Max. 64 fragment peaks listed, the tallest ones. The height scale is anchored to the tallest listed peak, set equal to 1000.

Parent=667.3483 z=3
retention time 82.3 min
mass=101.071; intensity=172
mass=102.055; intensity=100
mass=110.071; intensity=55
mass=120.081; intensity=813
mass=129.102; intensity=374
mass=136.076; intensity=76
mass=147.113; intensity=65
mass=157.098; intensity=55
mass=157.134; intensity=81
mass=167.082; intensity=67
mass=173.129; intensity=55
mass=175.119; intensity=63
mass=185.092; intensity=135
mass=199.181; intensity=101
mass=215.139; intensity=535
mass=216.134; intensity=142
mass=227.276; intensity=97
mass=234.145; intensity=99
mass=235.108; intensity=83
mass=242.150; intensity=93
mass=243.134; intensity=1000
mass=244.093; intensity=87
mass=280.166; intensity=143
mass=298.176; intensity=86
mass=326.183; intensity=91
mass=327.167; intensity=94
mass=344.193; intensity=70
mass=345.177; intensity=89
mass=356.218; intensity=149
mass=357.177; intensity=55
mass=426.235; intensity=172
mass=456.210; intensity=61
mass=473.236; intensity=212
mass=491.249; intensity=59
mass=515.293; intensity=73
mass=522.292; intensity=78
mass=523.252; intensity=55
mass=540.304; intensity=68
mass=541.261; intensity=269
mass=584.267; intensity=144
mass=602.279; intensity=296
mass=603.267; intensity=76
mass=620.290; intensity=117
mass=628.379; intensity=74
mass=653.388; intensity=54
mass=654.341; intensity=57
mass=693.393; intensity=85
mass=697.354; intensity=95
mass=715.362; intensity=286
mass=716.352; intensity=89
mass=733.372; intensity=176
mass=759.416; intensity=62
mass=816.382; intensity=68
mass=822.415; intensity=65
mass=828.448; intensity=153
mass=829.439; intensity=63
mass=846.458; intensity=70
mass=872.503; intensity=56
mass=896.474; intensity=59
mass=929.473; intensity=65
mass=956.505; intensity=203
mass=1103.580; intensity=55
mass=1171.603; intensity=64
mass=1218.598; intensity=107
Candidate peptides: no peptide assigned
Observed mass: 1999.023 Da

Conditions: The protease here was trypsin. Fragmentation was carried out by HCD.